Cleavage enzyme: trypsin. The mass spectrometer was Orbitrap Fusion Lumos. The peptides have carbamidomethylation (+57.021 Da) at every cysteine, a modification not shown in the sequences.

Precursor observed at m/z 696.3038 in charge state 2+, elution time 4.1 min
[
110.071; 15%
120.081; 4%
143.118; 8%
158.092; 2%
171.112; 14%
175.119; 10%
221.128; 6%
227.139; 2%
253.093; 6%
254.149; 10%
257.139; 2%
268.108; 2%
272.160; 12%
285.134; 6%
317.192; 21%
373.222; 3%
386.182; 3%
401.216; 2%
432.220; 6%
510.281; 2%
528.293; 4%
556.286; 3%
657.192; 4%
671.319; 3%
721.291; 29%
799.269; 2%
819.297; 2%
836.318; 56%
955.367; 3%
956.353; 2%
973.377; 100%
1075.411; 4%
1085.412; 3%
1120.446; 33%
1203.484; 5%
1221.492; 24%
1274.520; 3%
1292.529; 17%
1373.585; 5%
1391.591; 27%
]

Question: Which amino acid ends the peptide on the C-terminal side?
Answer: R = arginine.

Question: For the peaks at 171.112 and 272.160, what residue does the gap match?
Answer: The gap comes to 101.048. The residue that fits is threonine (T), residue mass 101.048.

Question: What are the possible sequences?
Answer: VATFHDCEDAAR (very strong, 99%)

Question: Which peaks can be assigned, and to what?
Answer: {"973.377": "y8", "836.318": "y7", "1120.446": "y9", "721.291": "y6", "1391.591": "prec", "1221.492": "y10", "317.192": "y3", "1292.529": "y11", "110.071": "H immonium", "171.112": "b2", "272.160": "b3", "175.119": "y1", "254.149": "b3-18", "143.118": "a2", "285.134": "internal FH", "432.220": "y4", "253.093": "internal HD", "1203.484": "y10-18", "120.081": "F immonium", "528.293": "a5", "1075.411": "b9", "1274.520": "y11-18", "955.367": "y8-18", "386.182": "internal TFH", "671.319": "b6", "556.286": "b5", "956.353": "y8-17", "819.297": "y7-17", "257.139": "internal FH-28", "401.216": "b4-18", "158.092": "y1-17"}